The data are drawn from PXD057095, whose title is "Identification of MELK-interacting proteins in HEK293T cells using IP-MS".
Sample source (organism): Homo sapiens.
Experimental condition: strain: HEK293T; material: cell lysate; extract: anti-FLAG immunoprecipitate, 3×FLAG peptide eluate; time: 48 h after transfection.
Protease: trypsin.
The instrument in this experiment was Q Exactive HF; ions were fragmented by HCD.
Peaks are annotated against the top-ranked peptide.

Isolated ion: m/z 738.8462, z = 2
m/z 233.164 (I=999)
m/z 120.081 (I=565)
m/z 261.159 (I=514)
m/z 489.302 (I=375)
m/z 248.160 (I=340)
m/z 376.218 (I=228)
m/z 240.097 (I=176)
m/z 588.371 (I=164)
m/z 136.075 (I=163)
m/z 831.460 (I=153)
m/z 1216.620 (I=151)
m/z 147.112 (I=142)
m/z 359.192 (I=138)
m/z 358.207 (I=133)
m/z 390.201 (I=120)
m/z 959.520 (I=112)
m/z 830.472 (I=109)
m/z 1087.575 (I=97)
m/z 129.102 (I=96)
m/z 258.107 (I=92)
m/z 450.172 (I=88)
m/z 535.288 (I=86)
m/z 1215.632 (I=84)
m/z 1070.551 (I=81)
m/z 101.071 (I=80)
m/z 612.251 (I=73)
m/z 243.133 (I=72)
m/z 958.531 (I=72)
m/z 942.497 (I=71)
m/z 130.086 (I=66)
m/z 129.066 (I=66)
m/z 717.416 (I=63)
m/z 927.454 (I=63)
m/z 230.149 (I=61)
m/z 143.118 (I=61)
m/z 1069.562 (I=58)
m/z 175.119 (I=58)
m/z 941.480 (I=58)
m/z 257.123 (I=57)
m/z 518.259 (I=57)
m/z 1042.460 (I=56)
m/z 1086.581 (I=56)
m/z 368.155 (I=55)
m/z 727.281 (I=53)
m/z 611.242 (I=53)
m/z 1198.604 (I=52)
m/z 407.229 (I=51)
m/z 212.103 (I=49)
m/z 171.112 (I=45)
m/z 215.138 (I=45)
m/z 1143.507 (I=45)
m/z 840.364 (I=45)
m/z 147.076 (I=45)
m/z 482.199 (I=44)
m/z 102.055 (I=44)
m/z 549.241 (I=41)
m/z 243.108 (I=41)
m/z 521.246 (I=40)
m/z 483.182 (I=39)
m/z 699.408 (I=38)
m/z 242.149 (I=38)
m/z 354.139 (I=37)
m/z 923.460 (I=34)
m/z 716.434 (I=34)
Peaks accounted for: y1+ 175.119; y4+ 612.251; y5+ 727.281; y6+ 840.364; y8+ 1042.460; y9+ 1143.507; b2+ 171.112; b5-H2O+ 518.259; a2+ 143.118; immonium Y 136.075
Potential peptides:
* AVYTTTLDYNC[+57.0215]R | 90%
Precursor mass error: +4.3 ppm
Explained intensity: 9%
Cleavages seen: 7 of 11
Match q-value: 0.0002
From protein: Refilin-B (RFLNB, Q8N5W9)
Residues: 176-187
Organism: Homo sapiens
Residues whose order the peaks leave open: A1-V2, Y9-C11